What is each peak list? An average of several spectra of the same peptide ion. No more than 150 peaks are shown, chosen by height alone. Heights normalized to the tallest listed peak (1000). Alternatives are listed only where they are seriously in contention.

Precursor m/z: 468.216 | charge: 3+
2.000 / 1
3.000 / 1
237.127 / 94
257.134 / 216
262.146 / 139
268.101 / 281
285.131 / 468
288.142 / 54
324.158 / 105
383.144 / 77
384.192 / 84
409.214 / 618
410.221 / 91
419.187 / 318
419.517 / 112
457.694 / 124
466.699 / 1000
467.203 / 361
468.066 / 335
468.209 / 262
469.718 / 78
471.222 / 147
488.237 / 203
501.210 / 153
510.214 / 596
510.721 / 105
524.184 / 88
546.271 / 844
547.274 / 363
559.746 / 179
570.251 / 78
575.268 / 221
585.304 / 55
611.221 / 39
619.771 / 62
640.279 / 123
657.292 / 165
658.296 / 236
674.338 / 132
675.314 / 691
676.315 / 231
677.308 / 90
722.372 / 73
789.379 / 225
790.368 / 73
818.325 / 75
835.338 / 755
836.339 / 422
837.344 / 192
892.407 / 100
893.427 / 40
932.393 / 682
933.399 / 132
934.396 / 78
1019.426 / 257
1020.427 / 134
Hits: {"FHVSPC[+57.0215]EHFSR": "99%"}
Chemical formula: C62H87N19O17S; Monoisotopic mass: 1401.6248 Da; Explained intensity: 72%; Order not fixed by the main ion series: S10-R11
Labelled peaks: 237.127 (internal HV); 257.134 (a2); 262.146 (y2); 285.131 (b2); 324.158 (internal HVS); 384.192 (b3); 409.214 (y3); 410.221 (y3 13C); 419.187 (y10+++); 419.517 (y10+++ 13C); 457.694 (y7-H2O++); 468.209 (precursor+++); 471.222 (b4); 501.210 (y8-H2O++); 510.214 (y8++); 510.721 (y8++ 13C); 524.184 (internal PC[+57.0215]EH); 546.271 (y4); 547.274 (y4 13C); 559.746 (y9++); 619.771 (y10-NH3++); 657.292 (y5-H2O); 658.296 (y5-NH3); 675.314 (y5); 676.315 (y5 13C); 677.308 (y5 13C2); 818.325 (y6-NH3); 835.338 (y6); 836.339 (y6 13C); 837.344 (y6 13C2); 932.393 (y7); 933.399 (y7 13C); 934.396 (y7 13C2); 1019.426 (y8); 1020.427 (y8 13C)

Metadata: Material from Zea mays was analysed. The data were collected using CID fragmentation.